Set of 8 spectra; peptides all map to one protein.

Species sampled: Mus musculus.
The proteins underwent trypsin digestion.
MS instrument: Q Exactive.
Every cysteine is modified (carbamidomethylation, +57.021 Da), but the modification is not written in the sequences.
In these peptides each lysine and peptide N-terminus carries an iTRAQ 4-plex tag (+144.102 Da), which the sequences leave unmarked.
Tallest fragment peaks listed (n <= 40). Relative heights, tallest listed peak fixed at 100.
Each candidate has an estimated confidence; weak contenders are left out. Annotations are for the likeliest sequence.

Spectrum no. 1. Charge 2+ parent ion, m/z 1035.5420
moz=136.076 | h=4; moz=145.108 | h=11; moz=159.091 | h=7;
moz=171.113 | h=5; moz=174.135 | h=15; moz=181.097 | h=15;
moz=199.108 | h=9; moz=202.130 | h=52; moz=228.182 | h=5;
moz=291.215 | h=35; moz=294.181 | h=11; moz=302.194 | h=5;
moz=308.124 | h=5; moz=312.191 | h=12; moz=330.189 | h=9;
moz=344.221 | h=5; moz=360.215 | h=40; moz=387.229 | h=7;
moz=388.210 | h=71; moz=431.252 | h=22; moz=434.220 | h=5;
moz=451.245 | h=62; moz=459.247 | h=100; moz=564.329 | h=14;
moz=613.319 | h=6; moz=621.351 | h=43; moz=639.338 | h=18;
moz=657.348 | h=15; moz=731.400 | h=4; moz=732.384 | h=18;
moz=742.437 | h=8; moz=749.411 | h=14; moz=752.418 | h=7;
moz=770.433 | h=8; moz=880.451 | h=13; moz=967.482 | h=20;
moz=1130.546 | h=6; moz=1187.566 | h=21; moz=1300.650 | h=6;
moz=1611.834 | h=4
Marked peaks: y1 +K 291.215; y2 +C 451.245; y3 +L 564.329; y4 +G 621.351; y5 +Q 749.411; y6 +M 880.451; y7 +S 967.482; y8 +Y 1130.546; y9 +G 1187.566; y10 +I 1300.650; y13 +PTL 1611.834; b1 +G 202.130; b2 +W 388.210; b3 +A 459.247; b5 +PT 657.348; b6 +L 770.433; y2-NH3 434.220; y5-NH3 732.384; b5-H2O 639.338; b6-H2O 752.418; a1 174.135; a2 360.215; a3 431.252; a6 742.437; internal IG 171.113; internal PT-H2O 181.097; internal PT 199.108; internal PTL-H2O 294.181; internal GYS 308.124; internal PTL 312.191; imm(Y) 136.076; imm(W) 159.091; tag ion 145.108
Rank 1: GWAPTLIGYSMQGLCK
Match confidence: 99%

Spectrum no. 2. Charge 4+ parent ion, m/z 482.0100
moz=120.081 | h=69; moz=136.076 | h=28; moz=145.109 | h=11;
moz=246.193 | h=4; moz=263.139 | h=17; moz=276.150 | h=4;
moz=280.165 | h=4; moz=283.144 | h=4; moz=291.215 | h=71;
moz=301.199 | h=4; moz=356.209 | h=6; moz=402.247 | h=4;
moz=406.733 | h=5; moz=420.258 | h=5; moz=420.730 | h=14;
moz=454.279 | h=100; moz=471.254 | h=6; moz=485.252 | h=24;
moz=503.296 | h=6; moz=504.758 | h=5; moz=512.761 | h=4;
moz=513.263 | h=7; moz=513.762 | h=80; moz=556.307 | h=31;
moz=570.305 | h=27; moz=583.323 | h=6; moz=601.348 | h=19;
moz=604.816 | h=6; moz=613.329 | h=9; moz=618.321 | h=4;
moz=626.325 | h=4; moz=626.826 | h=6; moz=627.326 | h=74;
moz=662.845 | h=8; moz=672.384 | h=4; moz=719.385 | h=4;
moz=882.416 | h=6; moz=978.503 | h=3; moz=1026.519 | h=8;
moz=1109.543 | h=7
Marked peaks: y1 +K 291.215; y2 +Y 454.279; y3 +F 601.348; y4 +A 672.384; b1 +M 276.150; b3(2+) +YK 356.209; b4(2+) +E 420.730; b5(2+) +E 485.252; b6 +G 1026.519; b6(2+) 513.762; b7(2+) +L 570.305; b8(2+) +N 627.326; b9(2+) +A 662.845; b6-H2O(2+) 504.758; b8-H2O(2+) 618.321; internal KE 402.247; imm(F) 120.081; imm(Y) 136.076; tag ion 145.109
Rank 1: MYKEEGLNAFYK
Match confidence: 99%

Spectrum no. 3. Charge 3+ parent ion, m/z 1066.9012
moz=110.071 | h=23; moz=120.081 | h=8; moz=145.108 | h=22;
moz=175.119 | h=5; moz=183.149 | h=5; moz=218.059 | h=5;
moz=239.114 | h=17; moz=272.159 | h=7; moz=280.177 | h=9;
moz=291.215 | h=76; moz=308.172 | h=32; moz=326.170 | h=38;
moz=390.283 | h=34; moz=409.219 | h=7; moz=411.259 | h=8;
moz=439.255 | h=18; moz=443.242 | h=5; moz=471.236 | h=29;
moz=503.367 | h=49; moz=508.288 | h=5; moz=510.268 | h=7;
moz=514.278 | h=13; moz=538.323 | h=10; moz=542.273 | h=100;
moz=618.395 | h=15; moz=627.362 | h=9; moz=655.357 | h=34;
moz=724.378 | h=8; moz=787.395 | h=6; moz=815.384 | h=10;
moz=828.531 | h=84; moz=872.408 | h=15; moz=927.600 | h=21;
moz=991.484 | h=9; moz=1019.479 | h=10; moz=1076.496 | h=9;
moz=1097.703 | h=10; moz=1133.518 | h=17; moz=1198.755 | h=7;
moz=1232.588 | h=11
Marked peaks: y1 +K 291.215; y2 +V 390.283; y3 +L 503.367; y4 +D 618.395; y6 +PL 828.531; y7 +V 927.600; y9 +AV 1097.703; y10 +T 1198.755; b1 +Y 308.172; b2 +Y 471.236; b3 +A 542.273; b4 +L 655.357; b5 +C 815.384; b6 +G 872.408; b7 +F 1019.479; b8 +G 1076.496; b9 +G 1133.518; b10 +V 1232.588; a1 280.177; a2 443.242; a3 514.278; a4 627.362; a5 787.395; a7 991.484; internal CG 218.059; internal TH 239.114; internal GLT 272.159; internal PLD 326.170; internal GLTH 409.219; internal PLDL 439.255; internal PLDLV 538.323; imm(H) 110.071; imm(F) 120.081; tag ion 145.108
Rank 1: YYALCGFGGVLSCGLTHTAVVPLDLVK
Match confidence: 99%

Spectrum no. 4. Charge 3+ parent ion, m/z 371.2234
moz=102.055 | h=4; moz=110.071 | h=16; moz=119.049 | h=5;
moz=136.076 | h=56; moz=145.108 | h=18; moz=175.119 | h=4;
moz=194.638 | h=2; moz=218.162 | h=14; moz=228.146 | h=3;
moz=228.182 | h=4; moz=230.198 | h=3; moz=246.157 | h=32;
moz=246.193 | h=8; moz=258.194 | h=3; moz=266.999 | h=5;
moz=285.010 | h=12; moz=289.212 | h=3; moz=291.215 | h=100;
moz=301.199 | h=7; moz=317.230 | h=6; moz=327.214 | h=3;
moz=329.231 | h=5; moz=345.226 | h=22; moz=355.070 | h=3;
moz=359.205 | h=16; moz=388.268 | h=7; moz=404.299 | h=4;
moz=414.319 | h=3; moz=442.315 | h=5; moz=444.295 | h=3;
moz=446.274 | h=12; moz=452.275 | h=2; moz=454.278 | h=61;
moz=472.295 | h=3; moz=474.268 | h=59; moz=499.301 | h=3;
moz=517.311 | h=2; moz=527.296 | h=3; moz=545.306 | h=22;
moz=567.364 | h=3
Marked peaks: y1 +K 291.215; y2 +Y 454.278; y3 +L 567.364; b1 +T 246.157; b2 +V 345.226; b3 +E 474.268; b4 +A 545.306; b2-H2O 327.214; b4-H2O 527.296; a1 218.162; a2 317.230; a3 446.274; a4 517.311; imm(E) 102.055; imm(Y) 136.076; tag ion 145.108
Rank 1: TVEALYK
Match confidence: 99%

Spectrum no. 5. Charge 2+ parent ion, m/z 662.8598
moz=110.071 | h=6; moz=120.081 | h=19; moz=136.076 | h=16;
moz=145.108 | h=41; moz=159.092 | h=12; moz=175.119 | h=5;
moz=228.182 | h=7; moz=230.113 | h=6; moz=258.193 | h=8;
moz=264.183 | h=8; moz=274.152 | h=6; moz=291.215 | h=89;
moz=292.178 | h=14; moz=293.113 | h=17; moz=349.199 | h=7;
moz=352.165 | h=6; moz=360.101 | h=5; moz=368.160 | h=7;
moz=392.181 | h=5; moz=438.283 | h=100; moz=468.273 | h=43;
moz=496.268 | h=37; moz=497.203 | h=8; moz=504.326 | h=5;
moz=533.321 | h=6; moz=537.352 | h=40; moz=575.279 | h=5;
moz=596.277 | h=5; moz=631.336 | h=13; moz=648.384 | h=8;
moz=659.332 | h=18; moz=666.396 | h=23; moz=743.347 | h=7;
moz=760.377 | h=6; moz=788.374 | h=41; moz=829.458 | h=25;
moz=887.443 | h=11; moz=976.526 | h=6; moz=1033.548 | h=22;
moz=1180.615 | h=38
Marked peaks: y1 +K 291.215; y2 +F 438.283; y3 +V 537.352; y4 +E 666.396; y5 +Y 829.458; y6 +F 976.526; y7 +G 1033.548; b1 +F 292.178; b2 +G 349.199; b3 +F 496.268; b4 +Y 659.332; b5 +E 788.374; b6 +V 887.443; y4-H2O 648.384; a1 264.183; a3 468.273; a4 631.336; a5 760.377; internal YE 293.113; internal GFY 368.160; internal YEV 392.181; internal GFYE 497.203; imm(F) 120.081; imm(Y) 136.076; tag ion 145.108
Rank 1: FGFYEVFK
Match confidence: 99%

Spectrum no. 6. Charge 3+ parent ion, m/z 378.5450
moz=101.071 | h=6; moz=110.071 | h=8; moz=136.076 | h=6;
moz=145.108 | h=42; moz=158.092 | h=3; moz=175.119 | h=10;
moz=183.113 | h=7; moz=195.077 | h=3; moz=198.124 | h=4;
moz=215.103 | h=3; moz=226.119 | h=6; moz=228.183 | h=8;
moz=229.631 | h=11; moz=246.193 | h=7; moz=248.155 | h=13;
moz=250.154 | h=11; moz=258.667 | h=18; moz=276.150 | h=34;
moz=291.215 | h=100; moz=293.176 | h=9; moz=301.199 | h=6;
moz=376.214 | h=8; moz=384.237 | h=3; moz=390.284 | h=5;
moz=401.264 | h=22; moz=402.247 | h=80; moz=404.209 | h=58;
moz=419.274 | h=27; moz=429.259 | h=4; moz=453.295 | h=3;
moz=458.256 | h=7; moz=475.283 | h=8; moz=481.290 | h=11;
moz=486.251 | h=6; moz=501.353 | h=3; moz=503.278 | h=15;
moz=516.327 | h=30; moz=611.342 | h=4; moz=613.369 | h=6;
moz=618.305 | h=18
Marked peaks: y1 +K 291.215; y2 +Q 419.274; y3 +P 516.327; y3(2+) 258.667; b1 +M 276.150; b2 +Q 404.209; b3 +V 503.278; b4 +D 618.305; y2-H2O 401.264; y2-NH3 402.247; y3-NH3(2+) 250.154; b3-NH3 486.251; a1 248.155; a2 376.214; a3 475.283; internal PQ-CO 198.124; internal VD 215.103; internal PQ 226.119; imm(Q) 101.071; tag ion 145.108
Rank 1: MQVDPQK
Match confidence: 98%

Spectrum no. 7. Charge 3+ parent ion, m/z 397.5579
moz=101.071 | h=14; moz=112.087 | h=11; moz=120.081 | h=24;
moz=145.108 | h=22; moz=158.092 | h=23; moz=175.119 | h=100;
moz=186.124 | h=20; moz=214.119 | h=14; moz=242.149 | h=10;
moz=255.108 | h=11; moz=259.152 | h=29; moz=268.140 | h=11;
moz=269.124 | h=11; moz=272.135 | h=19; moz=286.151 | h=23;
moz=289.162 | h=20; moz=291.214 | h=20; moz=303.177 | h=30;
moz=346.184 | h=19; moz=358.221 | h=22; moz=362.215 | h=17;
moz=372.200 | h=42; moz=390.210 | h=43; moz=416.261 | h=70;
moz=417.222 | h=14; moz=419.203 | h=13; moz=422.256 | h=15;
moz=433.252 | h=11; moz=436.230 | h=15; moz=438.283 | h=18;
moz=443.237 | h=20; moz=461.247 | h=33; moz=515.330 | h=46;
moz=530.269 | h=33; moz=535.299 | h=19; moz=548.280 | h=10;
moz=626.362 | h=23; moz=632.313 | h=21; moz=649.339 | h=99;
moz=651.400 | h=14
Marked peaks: y1 +R 175.119; y2 +Q 303.177; y3 +L 416.261; y4 +V 515.330; b2 +GS 289.162; b3 +T 390.210; b4 +A 461.247; b5 +S 548.280; y1-NH3 158.092; y2-NH3 286.151; y5-NH3 626.362; b3-H2O 372.200; b4-H2O 443.237; b5-H2O 530.269; a3 362.215; a4 433.252; internal LQ 242.149; imm(Q) 101.071; imm(R-NH3) 112.087; tag ion 145.108
Rank 1: GSTASQVLQR
Match confidence: 99%

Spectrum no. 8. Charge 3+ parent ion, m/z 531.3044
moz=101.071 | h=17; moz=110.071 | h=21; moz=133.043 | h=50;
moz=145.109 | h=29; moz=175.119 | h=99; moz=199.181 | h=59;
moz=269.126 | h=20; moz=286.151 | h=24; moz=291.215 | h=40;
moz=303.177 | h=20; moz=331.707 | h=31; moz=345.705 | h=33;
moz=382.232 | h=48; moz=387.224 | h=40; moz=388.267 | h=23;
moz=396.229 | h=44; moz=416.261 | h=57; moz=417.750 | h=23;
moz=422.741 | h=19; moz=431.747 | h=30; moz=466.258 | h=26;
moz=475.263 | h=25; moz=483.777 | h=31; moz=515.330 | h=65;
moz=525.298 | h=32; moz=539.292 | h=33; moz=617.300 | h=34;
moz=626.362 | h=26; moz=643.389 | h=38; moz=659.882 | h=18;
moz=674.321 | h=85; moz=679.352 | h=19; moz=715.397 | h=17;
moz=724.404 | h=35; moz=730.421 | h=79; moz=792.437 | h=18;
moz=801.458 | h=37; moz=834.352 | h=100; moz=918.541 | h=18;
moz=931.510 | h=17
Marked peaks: y1 +R 175.119; y2 +Q 303.177; y3 +L 416.261; y4 +V 515.330; y5 +Q 643.389; y6 +S 730.421; y7 +A 801.458; y11(2+) 659.882; b4(2+) 345.705; b5(2+) +T 396.229; b6(2+) +A 431.747; b7(2+) +S 475.263; b8(2+) +Q 539.292; y2-NH3 286.151; y5-NH3 626.362; b5-H2O(2+) 387.224; b6-H2O(2+) 422.741; b7-H2O 931.510; b7-H2O(2+) 466.258; precursor-H2O(3+) 525.298; imm(Q) 101.071; tag ion 145.109
Rank 1: EKGSTASQVLQR
Match confidence: 99%

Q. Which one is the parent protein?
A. Solute carrier family 25 member 3 (Slc25a3, Q8VEM8).

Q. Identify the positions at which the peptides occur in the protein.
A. YYALCGFGGVLSCGLTHTAVVPLDLVK (59-85), MQVDPQK (88-94), GWAPTLIGYSMQGLCK (117-132), FGFYEVFK (133-140), MYKEEGLNAFYK (202-213), TVEALYK (236-242), EKGSTASQVLQR (289-300), GSTASQVLQR (291-300).

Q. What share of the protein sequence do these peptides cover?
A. 89 of 357 amino acid residues (25%).